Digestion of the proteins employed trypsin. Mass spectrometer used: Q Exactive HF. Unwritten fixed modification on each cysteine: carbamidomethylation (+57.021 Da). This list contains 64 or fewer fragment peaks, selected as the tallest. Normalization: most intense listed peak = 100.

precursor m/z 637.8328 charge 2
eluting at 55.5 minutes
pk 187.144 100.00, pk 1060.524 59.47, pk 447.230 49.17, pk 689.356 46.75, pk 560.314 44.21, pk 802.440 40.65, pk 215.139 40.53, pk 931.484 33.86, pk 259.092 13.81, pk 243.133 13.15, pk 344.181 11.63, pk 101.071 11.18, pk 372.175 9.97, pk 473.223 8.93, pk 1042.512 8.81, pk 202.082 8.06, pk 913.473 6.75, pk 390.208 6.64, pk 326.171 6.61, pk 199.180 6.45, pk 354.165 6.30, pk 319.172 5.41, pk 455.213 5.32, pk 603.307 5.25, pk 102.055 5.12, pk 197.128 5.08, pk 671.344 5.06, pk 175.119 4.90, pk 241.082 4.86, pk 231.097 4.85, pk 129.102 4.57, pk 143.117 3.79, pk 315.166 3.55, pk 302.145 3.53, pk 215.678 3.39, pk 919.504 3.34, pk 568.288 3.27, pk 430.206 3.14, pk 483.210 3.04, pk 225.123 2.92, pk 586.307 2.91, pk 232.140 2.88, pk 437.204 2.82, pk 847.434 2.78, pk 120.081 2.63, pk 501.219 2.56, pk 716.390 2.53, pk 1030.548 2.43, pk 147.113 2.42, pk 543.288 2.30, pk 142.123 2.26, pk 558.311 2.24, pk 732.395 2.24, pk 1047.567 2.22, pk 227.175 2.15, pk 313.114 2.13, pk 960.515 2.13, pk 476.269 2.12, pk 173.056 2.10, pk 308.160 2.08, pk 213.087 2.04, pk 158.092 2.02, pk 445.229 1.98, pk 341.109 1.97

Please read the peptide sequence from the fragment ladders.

The precursor m/z of 637.8328 at charge 2+ translates to a neutral mass of 1273.651 Da.

In the y series, reading runs from the C-terminus and begins at water plus a proton (19.018):
y1 175.119: +156.101 = R
y2 232.140: +57.021 = G
y3 319.172: +87.032 = S
y4 390.208: +71.036 = A
y5 447.230: +57.022 = G
y6 560.314: +113.084 = L/I
y7 689.356: +129.042 = E
y8 802.440: +113.084 = L/I
y9 931.484: +129.044 = E
y10 1060.524: +129.040 = E
From the final y ion to the whole peptide (MH+): 214.13 = possibly L/I + T (order not shown)

Beginning at a proton (1.007), read the b ions from the N-terminus:
b2 215.139: +214.132 = possibly L/I + T (order not shown)
b3 344.181: +129.042 = E
b4 473.223: +129.042 = E
b5 586.307: +113.084 = L/I

Sequence with mass gaps: <gap 214.132>EELELGASGR. Read L as L or I.

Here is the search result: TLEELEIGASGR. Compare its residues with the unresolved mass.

TL weighs 214.132, for the gap of 214.132.
The peptide's calculated mass is 1273.651 Da.

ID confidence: 0.99
Annotated peaks: a2 = 187.144; y10 = 1060.524; y5 = 447.230; y7 = 689.356; y6 = 560.314; y8 = 802.440; b2 = 215.139; y9 = 931.484; int(EE) = 259.092; int(LE) = 243.133; b3 = 344.181; int(LEE) = 372.175; b4 = 473.223; y10-H2O = 1042.512; y9-H2O = 913.473; y4 = 390.208; b3-H2O = 326.171; int(LEE-H2O) = 354.165; y3 = 319.172; b4-H2O = 455.213; immonium E = 102.055; b2-H2O = 197.128; y7-H2O = 671.344; y1 = 175.119; int(EE-H2O) = 241.082; int(EE-CO) = 231.097; y3-NH3 = 302.145; y5-NH3 = 430.206; int(LE-H2O) = 225.123; b5 = 586.307; y2 = 232.140; int(EELE) = 501.219; y6-NH3 = 543.288; a5 = 558.311; y1-NH3 = 158.092; a4 = 445.229